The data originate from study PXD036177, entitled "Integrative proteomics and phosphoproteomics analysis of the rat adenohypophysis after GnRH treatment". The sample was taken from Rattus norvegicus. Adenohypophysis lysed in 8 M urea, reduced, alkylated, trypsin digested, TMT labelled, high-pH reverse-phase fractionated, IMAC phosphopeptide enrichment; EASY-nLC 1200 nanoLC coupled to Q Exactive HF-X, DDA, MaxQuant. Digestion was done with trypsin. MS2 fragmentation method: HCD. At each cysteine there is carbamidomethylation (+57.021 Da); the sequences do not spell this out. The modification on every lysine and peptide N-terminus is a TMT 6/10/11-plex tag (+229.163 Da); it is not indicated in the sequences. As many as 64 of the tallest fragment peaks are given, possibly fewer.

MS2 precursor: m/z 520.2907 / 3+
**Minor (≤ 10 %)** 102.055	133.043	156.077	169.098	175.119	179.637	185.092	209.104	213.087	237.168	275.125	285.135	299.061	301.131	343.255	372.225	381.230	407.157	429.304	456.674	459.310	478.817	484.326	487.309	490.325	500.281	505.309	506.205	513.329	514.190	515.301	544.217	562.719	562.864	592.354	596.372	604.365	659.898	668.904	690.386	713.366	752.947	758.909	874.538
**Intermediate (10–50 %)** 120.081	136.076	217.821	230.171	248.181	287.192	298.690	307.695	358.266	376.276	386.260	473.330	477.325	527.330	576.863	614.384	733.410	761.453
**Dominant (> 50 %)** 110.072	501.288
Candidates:
1) QFVEYASEK (0.95)
PTMs: only the fixed ones | Theoretical neutral mass: 1557.8445 Da | Precursor error: +3.7 ppm | Backbone bonds with an ion: 5 of 8 | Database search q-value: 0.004 | Order not fixed by the main ion series: Q1-V3, Y5-A6
Interpreted peaks: y1 at 376.276 | Y immonium at 136.076 | cleaved tag at 230.171 | F immonium at 120.081 | b4 at 733.410 | y1-18 at 358.266 | y2-18 at 487.309 | y3 at 592.354 | y2 at 505.309 | b3 at 604.365 | E immonium at 102.055
Apparently also in the isolation window: GVDPDCAHHYQDVLFHTK [z=5] - b2 at 386.260 | y2 at 477.325 | b3 at 501.288 | y3 at 614.384 | b5 at 713.366 | y4 at 761.453 | y5 at 874.538